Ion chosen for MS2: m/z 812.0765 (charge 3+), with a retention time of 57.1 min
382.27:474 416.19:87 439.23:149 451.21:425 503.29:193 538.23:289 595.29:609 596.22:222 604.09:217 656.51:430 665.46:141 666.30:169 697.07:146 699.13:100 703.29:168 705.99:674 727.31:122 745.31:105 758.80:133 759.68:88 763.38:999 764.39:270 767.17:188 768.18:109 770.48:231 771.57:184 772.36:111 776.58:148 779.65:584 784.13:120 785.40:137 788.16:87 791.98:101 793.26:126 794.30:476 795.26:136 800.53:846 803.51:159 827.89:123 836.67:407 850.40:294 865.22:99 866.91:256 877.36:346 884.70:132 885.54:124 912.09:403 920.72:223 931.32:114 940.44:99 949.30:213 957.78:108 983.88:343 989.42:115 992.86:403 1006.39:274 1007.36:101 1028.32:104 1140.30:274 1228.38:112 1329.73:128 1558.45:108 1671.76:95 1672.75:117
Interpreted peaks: 382.27 = y5++, 439.23 = y6++, 451.21 = y1, 538.23 = y2, 595.29 = y3, 596.22 = y3 isotope, 665.46 = b13++, 666.30 = y4, 705.99 = b14-H2O++, 745.31 = y5-H2O, 763.38 = y5, 764.39 = y5 isotope, 770.48 = b15-H2O++, 779.65 = b15++, 785.40 = y12++, 836.67 = b16++, 865.22 = b9, 877.36 = y6, 884.70 = b17++, 920.72 = b18++, 949.30 = b19++, 983.88 = b20-H2O++ or b20-NH3++, 989.42 = y7-NH3, 992.86 = b20++, 1006.39 = y7, 1007.36 = y7 isotope, 1028.32 = b10, 1228.38 = b12, 1671.76 = b16, 1672.75 = b16 isotope
Candidate: NAAHEDGGIYSLTVENPAGSK[TMTpro] (firm)
Modified residues: a TMTpro tag on K21
Calculated mass: 2433.2097 Da
Mass error: -0.8 ppm
Explained intensity: 57%
Cleavages seen: 11 of 20
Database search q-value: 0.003
Source protein: Titin (TTN, Q8WZ42)
Precursor neutral mass: 2433.208 Da

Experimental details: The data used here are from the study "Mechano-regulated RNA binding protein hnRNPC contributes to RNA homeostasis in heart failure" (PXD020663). The specimen is from Homo sapiens. Proteolysis was carried out with trypsin. Spectra were recorded on Orbitrap Fusion Lumos using CID fragmentation. Expect fragment mass errors of up to 0.5 m/z.